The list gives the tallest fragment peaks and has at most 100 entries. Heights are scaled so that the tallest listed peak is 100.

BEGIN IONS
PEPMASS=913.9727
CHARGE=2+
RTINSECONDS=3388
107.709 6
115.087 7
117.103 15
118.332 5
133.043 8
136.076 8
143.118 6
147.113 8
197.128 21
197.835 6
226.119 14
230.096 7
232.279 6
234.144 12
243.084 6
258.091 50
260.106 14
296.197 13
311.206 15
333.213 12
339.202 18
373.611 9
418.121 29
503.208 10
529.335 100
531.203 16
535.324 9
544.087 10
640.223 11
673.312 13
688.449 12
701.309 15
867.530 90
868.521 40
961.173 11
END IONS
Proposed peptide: VC[Carbamidomethyl]PC[Carbamidomethyl]C[Carbamidomethyl]LGLPGALPVVSK
Confidence: 0.90
Modifications: carbamidomethylation on C2, carbamidomethylation on C4 and carbamidomethylation on C5 | Calculated monoisotopic mass: 1825.9253 Da | Precursor mass error: +3.1 ppm | Share of listed intensity explained: 56% | Backbone bonds with an ion: 6 of 16 | Source protein: Aspartyl/glutamyl-tRNA(Asn/Gln) amidotransferase subunit B (gatB, S5ZWZ1) | Position in protein: 43-59
Interpreted peaks: 133.043 imm. C(cam) | 147.113 y1 | 226.119 internal PGA | 234.144 y2 | 260.106 b2 | 296.197 internal PVV | 333.213 y3 | 339.202 internal LPGA | 418.121 internal C[Carbamidomethyl]PC[Carbamidomethyl] | 529.335 y5 | 531.203 internal PC[Carbamidomethyl]C[Carbamidomethyl]L | 535.324 internal PGALPV | 701.309 internal PC[Carbamidomethyl]C[Carbamidomethyl]LGL | 867.530 y9

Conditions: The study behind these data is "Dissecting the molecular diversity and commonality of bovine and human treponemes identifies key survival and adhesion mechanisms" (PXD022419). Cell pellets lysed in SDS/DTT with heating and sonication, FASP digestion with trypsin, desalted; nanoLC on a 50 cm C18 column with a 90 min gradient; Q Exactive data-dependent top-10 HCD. Sample conditions: organism: Treponema pedis; material: cell pellet. Digestion was done with trypsin. The instrument used was Q Exactive.